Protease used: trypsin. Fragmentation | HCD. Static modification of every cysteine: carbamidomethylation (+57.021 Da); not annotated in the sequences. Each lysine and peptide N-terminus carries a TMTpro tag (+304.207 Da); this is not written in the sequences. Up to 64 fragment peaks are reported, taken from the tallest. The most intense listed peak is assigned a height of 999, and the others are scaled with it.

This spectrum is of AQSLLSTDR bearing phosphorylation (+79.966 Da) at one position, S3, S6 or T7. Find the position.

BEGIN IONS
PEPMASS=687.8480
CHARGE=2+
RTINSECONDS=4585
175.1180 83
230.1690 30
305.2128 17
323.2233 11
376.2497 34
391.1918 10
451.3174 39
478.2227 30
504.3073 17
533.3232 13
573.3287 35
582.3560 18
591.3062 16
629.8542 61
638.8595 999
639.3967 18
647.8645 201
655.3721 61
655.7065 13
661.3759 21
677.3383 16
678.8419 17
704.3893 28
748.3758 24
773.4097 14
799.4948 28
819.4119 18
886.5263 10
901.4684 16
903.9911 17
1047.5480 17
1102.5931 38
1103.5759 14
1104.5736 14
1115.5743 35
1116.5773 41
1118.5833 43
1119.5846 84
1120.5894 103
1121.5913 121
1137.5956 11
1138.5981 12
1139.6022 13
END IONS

The signal assigned to y4 at 478.2227, y5 at 591.3062 and y6 at 704.3893 is compatible with S3 and not with S6. Take y4 at 478.2227, y5 at 591.3062 and y6 at 704.3893: this evidence fits S3 and not T7. The modification is placed on S3, which gives AQS[Phospho]LLSTDR.

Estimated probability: 99%
Peak labels: 175.1180: y1, 391.1918: y3, 478.2227: y4, 591.3062: y5, 704.3893: y6, 376.2497: b1, 504.3073: b2, 773.4097: y7-H3PO4, 901.4684: y8-H3PO4, 573.3287: b3-H3PO4, 799.4948: b5-H3PO4, 886.5263: b6-H3PO4, 1102.5931: b8-H3PO4, 638.8595: precursor-H3PO4++, 678.8419: precursor-H2O++, 305.2128: intact tag